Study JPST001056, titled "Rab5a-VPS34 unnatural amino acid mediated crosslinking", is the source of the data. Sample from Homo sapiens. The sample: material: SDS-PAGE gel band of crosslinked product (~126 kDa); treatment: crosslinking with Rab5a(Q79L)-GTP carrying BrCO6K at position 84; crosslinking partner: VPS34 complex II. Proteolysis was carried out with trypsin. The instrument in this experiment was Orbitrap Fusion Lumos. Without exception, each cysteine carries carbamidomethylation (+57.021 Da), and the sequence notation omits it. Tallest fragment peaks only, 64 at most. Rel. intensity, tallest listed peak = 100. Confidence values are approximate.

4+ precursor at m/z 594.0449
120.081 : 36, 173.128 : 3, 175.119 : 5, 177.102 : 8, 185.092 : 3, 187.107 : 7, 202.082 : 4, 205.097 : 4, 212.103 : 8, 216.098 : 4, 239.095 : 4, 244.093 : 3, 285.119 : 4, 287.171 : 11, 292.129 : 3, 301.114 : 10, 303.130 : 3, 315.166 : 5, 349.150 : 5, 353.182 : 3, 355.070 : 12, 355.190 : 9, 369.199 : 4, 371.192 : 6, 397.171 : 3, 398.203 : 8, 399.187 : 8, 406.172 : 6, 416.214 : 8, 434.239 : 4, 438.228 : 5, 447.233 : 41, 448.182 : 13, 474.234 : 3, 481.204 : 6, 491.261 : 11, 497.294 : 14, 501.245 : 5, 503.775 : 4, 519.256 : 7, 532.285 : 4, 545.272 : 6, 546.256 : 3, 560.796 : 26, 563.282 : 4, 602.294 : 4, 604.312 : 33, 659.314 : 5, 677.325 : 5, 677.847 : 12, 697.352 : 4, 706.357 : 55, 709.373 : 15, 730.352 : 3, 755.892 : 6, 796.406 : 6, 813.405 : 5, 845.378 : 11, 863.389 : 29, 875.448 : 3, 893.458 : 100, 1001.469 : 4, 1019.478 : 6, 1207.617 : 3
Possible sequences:
- QSSIFGGADVGFSGGIPSPDKGHR - 99%
Calculated mass: 2372.1509 Da
Precursor mass error: -0.2 ppm
Labelled peaks: Imm-F 120.081 | y1 175.119 | internal FG-28 177.102 | internal PS 185.092 | internal SGG 202.082 | internal FG 205.097 | b2 216.098 | internal GAD 244.093 | b3-18 285.119 | internal GFS 292.129 | internal GGAD 301.114 | b3 303.130 | internal SGGI 315.166 | internal GFSG 349.150 | y6^2 355.190 | y3 369.199 | internal PSPD 397.171 | b4-18 398.203 | b4-17 399.187 | b4 416.214 | y8-18^2 438.228 | y8^2 447.233 | y4 497.294 | y9^2 503.775 | y10^2 532.285 | b5-18 545.272 | b5-17 546.256 | y11^2 560.796 | b5 563.282 | b6-18 602.294 | y12^2 604.312 | b7-18 659.314 | b7 677.325 | y13^2 677.847 | y14-18^2 697.352 | y14^2 706.357 | y6 709.373 | b8-18 730.352 | y15^2 755.892 | y7 796.406 | y16^2 813.405 | b9-18 845.378 | b9 863.389 | y8-18 875.448 | y8 893.458 | b11-18 1001.469 | b11 1019.478 | y12 1207.617